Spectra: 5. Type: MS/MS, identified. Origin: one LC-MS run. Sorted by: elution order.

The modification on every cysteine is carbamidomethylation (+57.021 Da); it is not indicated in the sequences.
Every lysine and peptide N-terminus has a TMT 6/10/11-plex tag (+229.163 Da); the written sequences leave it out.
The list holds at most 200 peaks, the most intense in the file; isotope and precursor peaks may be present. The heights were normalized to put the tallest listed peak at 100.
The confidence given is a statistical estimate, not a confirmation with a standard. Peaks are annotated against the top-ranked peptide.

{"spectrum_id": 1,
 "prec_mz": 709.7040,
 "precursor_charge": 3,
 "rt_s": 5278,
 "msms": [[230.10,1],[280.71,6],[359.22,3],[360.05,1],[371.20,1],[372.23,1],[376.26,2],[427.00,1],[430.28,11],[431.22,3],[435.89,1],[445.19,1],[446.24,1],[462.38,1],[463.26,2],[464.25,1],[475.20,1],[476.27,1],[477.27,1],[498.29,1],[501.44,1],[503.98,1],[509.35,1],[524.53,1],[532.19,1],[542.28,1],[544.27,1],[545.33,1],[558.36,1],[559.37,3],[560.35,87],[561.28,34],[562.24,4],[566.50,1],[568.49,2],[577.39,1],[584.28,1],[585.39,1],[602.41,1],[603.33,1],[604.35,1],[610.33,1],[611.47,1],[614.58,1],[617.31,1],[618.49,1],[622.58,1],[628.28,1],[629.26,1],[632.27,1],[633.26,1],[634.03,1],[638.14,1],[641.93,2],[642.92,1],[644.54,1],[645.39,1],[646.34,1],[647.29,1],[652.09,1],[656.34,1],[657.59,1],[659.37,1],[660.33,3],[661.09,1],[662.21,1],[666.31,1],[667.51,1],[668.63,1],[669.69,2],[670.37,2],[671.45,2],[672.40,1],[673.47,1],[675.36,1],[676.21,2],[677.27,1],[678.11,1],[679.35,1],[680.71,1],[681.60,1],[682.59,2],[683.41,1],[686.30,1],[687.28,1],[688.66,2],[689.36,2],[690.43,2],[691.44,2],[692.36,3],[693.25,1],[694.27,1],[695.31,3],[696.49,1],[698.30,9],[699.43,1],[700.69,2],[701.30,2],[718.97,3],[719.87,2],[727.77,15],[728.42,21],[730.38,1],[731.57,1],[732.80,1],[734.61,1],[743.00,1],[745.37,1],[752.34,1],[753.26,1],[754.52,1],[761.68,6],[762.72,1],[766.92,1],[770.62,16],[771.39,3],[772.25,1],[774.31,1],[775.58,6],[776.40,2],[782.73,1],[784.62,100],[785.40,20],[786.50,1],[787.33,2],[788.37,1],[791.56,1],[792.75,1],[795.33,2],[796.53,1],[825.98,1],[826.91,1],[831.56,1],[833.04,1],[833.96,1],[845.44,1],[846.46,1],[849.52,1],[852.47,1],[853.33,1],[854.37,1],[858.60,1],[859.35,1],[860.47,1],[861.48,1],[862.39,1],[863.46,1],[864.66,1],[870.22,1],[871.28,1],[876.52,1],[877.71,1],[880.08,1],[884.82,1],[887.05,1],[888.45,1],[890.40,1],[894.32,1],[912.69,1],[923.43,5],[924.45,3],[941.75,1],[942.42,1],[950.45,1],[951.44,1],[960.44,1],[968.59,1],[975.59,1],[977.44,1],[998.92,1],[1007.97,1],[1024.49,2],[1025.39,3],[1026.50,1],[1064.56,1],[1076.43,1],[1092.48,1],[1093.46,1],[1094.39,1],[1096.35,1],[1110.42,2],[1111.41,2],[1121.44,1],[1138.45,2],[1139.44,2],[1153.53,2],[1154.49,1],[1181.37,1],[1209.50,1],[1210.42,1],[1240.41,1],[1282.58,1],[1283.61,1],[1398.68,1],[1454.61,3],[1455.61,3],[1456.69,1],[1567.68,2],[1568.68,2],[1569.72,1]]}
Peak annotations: y3^2 (280.71); b2 (430.28); b2 13C (431.22); y2 (463.26); y2 13C (464.25); y3 (560.35); y3 13C (561.28); b11^2 (641.93); b13-H2O^2 (718.97); b13^2 (727.77); b14-H2O^2 (775.58); b14^2 (784.62); b8 (923.43); b8 13C (924.45); b9 (1024.49); b10 (1153.53); b10 13C (1154.49); b13 (1454.61); b13 13C (1455.61)
Leading candidate: EAPGPNGATEEDGIPSK, 99%
Calculated monoisotopic mass: 2126.0897 Da
Mass error: +0.2 ppm
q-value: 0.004
Protein: Choline-phosphate cytidylyltransferase A (Pcyt1a, P49586)
Organism: Mus musculus

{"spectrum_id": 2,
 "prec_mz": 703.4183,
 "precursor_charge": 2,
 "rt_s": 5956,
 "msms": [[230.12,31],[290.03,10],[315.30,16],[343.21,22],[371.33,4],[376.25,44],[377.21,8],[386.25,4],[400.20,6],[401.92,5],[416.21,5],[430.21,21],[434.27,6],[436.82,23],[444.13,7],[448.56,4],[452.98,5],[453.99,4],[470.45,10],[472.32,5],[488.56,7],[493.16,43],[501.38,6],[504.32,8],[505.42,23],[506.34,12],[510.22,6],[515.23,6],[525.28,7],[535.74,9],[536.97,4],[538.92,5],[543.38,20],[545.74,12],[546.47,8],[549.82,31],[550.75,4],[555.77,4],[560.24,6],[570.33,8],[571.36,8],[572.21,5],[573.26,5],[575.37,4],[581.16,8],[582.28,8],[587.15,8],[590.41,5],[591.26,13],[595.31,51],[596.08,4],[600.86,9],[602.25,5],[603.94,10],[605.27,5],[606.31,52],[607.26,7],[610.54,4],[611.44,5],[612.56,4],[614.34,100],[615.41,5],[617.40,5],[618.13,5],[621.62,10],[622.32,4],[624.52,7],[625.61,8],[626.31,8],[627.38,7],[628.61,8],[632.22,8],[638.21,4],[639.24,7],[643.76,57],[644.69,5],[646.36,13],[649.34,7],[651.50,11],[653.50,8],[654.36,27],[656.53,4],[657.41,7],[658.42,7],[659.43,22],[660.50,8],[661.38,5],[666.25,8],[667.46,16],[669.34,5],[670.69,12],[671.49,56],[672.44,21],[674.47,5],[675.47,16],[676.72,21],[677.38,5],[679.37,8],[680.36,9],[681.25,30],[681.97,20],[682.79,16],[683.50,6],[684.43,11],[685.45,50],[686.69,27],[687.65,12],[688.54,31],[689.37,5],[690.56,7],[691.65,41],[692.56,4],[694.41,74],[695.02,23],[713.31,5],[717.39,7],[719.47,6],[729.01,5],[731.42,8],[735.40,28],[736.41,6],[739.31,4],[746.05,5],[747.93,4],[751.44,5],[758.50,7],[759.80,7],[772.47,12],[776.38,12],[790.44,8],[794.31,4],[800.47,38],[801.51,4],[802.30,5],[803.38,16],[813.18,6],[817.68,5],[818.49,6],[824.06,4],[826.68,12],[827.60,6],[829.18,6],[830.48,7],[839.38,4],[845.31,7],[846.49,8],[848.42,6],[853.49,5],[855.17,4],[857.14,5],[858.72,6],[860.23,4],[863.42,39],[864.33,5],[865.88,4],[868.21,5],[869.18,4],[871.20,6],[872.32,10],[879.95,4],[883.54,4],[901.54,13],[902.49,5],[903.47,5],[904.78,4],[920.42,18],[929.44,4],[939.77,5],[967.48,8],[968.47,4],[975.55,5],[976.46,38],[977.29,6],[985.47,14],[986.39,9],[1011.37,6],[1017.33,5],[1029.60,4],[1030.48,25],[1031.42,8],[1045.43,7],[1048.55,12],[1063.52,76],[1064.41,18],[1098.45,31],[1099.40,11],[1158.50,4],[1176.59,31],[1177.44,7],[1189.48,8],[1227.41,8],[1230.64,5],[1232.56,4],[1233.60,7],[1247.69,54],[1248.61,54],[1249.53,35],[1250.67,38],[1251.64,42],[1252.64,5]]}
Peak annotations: a1 (315.30); b1 (343.21); y1 (376.25); y1 13C (377.21); b2 (430.21); y2 (505.42); b3-H2O (525.28); b3 (543.38); y3 (606.31); y3 13C (607.26); b4-NH3 (654.36); b4 (671.49); b4 13C (672.44); precursor-H2O^2 (694.41); y4-H2O (717.39); y4 (735.40); y4 13C (736.41); a5 (772.47); b5 (800.47); b5 13C (801.51); y5 (863.42); y5 13C (864.33); b6 (901.54); b6 13C (902.49); y6 (976.46); y6 13C (977.29); b7 (1030.48); b7 13C (1031.42); y7 (1063.52); y7 13C (1064.41)
Leading candidate: LSLQETEK, 99%
Calculated monoisotopic mass: 1404.8230 Da
Mass error: -0.7 ppm
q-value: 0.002
Protein: Protein GPR108 (Gpr108, Q91WD0)
Organism: Mus musculus

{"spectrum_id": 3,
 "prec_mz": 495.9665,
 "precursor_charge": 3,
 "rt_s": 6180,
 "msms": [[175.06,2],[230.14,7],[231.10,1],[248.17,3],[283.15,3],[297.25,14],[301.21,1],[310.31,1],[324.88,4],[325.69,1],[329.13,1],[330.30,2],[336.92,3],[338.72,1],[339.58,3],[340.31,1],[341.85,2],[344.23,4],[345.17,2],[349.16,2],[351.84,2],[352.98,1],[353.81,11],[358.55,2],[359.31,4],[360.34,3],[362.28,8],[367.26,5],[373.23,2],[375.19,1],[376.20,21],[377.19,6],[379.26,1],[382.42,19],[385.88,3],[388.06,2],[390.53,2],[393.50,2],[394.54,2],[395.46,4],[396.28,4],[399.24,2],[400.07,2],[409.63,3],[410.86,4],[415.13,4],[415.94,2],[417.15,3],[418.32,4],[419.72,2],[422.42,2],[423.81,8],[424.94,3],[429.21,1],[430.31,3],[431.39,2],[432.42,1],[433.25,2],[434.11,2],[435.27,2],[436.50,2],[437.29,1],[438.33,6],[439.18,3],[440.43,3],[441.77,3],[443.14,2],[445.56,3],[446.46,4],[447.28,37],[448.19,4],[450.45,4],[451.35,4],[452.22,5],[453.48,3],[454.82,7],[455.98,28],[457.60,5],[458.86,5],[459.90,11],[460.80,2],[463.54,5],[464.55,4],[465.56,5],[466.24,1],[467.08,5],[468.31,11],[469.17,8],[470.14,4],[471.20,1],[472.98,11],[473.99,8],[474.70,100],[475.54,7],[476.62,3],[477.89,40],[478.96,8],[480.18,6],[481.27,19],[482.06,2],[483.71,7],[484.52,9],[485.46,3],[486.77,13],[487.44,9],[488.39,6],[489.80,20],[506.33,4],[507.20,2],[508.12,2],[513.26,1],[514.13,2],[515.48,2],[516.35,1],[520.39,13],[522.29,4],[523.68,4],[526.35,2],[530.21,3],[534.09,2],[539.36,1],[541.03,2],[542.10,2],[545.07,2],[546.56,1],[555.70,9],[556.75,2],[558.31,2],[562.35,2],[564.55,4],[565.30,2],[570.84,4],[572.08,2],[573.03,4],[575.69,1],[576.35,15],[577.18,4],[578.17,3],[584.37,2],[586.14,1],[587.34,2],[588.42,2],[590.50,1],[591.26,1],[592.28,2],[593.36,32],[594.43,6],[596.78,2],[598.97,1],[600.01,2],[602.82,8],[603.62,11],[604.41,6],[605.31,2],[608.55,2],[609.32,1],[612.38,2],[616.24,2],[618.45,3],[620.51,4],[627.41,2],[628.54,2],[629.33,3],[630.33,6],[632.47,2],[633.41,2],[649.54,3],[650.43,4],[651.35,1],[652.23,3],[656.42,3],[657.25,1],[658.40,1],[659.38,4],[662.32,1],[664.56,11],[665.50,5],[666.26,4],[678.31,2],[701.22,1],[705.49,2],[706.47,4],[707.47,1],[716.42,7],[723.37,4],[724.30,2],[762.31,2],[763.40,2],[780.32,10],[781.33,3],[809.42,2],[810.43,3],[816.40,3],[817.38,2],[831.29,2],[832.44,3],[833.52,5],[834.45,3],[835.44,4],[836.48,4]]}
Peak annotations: b3^2 (297.25); b4^2 (353.81); y4^2 (362.28); y1 (376.20); y1 13C (377.19); b5^2 (382.42); y2 (447.28); y2 13C (448.19); b6^2 (455.98); b7^2 (520.39); b8^2 (555.70); y3 (576.35); y3 13C (577.18); b3 (593.36); b3 13C (594.43); b4 (706.47); b4 13C (707.47); y4 (723.37); y4 13C (724.30); y5 (780.32); y5 13C (781.33)
Leading candidate: ILHLGM(ox)EAK, 99%
Calculated monoisotopic mass: 1484.8791 Da
Mass error: -0.9 ppm
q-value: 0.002
Protein: Intermembrane lipid transfer protein VPS13C (Vps13c, Q8BX70)
Organism: Mus musculus

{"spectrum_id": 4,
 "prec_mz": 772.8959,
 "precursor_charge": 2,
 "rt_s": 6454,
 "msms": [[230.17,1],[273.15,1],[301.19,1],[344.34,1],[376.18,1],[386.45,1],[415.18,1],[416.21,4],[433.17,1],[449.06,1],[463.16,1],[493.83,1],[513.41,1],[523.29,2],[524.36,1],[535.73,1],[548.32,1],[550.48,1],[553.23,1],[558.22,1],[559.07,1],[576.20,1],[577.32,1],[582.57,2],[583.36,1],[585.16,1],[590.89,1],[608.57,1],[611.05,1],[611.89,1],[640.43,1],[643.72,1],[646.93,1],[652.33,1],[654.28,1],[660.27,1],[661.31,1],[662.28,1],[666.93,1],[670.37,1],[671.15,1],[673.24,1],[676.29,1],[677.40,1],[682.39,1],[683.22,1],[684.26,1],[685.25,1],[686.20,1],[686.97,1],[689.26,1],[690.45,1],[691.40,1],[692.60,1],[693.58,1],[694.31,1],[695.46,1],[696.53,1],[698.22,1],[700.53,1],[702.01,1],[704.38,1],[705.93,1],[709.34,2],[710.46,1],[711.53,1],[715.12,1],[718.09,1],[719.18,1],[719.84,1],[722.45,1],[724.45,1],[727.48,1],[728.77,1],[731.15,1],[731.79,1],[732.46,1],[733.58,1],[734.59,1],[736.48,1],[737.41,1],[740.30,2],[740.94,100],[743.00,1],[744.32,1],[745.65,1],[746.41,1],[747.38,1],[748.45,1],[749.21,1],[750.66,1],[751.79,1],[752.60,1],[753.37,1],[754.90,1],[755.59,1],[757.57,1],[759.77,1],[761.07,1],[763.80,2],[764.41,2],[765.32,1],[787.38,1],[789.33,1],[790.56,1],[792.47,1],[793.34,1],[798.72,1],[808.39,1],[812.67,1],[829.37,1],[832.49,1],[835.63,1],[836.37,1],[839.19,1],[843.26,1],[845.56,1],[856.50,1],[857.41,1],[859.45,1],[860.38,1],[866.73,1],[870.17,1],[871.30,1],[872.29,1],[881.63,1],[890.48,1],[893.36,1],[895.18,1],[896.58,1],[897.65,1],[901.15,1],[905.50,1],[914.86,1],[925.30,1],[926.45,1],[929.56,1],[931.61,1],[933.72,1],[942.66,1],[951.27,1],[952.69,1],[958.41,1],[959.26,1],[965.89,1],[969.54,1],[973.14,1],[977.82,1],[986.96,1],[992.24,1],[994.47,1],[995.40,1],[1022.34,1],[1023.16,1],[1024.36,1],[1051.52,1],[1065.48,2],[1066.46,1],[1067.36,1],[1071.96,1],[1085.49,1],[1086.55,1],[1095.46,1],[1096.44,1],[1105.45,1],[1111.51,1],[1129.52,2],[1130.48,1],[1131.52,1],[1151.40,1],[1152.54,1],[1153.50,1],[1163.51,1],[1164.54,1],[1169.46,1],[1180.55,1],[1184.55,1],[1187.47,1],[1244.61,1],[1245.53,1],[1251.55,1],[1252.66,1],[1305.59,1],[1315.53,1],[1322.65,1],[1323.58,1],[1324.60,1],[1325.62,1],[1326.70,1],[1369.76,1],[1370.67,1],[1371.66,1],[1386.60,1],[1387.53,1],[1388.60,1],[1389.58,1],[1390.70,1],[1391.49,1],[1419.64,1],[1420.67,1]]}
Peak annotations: b2 (416.21); y7 (1129.52); y7 13C (1130.48)
Leading candidate: ADCLM(ox)GEFK, 90%
Calculated monoisotopic mass: 1543.7780 Da
Mass error: -0.5 ppm
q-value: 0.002
Protein: Myoferlin (Myof, Q69ZN7)
Organism: Mus musculus

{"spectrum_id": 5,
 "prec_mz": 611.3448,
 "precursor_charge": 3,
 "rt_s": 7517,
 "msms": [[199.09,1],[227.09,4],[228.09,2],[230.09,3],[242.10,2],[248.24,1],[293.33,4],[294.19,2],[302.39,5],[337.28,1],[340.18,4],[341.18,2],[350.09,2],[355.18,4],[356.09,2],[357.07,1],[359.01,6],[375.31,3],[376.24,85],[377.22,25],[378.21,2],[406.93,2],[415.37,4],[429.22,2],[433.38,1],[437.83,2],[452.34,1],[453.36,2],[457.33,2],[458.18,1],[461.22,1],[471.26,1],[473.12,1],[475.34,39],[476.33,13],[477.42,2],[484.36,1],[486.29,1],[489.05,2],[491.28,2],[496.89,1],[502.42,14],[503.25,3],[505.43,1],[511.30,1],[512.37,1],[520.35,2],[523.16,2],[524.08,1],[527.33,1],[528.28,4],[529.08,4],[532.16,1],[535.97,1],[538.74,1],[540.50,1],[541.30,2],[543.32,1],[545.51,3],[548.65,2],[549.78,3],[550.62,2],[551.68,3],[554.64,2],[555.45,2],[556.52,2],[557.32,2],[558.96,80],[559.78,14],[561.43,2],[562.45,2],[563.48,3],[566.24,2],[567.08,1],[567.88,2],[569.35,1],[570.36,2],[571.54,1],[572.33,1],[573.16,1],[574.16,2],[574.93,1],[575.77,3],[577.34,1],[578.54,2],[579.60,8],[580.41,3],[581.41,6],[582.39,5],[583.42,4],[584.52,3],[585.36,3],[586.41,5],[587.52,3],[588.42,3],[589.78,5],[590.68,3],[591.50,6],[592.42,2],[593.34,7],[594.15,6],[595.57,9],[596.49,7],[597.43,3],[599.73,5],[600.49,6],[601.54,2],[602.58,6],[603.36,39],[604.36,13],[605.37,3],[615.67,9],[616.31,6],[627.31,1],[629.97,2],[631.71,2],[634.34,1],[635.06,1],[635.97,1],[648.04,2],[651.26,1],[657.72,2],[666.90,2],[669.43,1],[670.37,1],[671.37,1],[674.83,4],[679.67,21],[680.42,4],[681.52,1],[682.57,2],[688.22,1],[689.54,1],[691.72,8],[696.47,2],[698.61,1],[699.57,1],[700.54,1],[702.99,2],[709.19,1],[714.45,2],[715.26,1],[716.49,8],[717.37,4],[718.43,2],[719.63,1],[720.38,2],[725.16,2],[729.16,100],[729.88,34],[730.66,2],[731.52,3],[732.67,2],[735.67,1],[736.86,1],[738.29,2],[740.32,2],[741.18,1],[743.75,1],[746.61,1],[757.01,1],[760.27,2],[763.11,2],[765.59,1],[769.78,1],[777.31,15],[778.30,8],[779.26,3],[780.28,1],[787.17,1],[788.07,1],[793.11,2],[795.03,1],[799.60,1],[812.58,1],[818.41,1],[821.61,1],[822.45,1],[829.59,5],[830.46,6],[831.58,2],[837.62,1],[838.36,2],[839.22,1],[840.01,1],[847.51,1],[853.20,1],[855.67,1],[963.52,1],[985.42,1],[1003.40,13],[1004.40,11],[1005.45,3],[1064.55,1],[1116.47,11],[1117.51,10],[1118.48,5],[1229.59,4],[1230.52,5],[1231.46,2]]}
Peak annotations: y1 (376.24); y2 (475.34); y2 13C (476.33); b7^2 (502.42); y7^2 (528.28); b8^2 (558.96); y3 (603.36); y3 13C (604.36); b9^2 (615.67); b10^2 or y10^2 (679.67); y4 (716.49); y4 13C (717.37); b11^2 (729.16); b5 (777.31); b5 13C (778.30); y5 (829.59); b7 (1003.40); b7 13C (1004.40); b8 (1116.47); b8 13C (1117.51); b9 (1229.59)
Leading candidate: M(ox)PSSEPELIQVK, 99%
Calculated monoisotopic mass: 1831.0167 Da
Mass error: -2.2 ppm
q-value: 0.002
Protein: Neutral amino acid transporter B(0) (Slc1a5, P51912)
Organism: Mus musculus

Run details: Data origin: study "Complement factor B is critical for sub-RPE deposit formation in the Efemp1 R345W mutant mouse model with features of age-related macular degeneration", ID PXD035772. Source species: Mus musculus. Digestion of the proteins employed trypsin. The mass spectrometer used was Orbitrap Fusion Lumos, with CID as the fragmentation method. Fragment m/z values are accurate only to about 0.5.